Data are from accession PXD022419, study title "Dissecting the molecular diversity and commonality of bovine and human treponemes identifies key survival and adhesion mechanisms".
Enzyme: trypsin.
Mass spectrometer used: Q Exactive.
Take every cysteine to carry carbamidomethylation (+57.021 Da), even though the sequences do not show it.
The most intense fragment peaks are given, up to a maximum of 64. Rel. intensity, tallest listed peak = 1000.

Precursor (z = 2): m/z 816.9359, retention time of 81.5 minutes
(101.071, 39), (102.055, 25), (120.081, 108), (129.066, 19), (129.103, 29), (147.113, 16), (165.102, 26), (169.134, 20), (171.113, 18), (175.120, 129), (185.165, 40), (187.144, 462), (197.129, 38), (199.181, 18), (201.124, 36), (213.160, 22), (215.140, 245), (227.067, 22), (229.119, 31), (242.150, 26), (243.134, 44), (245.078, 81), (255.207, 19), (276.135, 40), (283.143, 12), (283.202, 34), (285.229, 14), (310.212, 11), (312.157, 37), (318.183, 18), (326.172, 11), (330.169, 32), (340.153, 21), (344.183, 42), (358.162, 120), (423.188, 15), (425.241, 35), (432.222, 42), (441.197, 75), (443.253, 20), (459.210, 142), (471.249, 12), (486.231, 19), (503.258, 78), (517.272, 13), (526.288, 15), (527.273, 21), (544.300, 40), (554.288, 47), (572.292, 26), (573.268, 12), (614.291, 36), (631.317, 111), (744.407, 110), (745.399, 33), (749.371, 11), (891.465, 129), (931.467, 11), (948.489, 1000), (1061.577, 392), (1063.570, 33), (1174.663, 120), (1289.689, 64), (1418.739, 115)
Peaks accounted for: {"175.120": "y1 +R", "432.222": "y4 +GAE", "503.258": "y5 +A", "631.317": "y6 +Q", "744.407": "y7 +I", "891.465": "y8 +F", "948.489": "y9 +G", "1061.577": "y10 +I", "1174.663": "y11 +L", "1289.689": "y12 +D", "1418.739": "y13 +E", "215.140": "b2 +TL", "344.183": "b3 +E", "459.210": "b4 +D", "572.292": "b5 +L", "486.231": "y5-NH3", "614.291": "y6-NH3", "931.467": "y9-NH3", "197.129": "b2-H2O", "326.172": "b3-H2O", "441.197": "b4-H2O", "554.288": "b5-H2O", "187.144": "a2", "544.300": "a5", "129.066": "int. AG", "171.113": "int. IG", "201.124": "int. DL-CO", "227.067": "int. ED-H2O", "229.119": "int. DL", "242.150": "int. IQ", "243.134": "int. LE", "245.078": "int. ED", "318.183": "int. IGF", "340.153": "int. LED-H2O", "358.162": "int. LED", "471.249": "int. LEDL", "101.071": "Q immonium", "102.055": "E immonium", "120.081": "F immonium"}
Candidates, best first:
1. TLEDLIGFIQAGAER (0.99)
Mods: none | Chemical formula: C72H117N19O24 | Theoretical neutral mass: 1631.8519 Da | Mass error: +3.3 ppm | Matched intensity: 88% | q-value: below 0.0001 | Protein match: Deoxyribose-phosphate aldolase (deoC, A0AAE6IUU8) | Residues: 189-203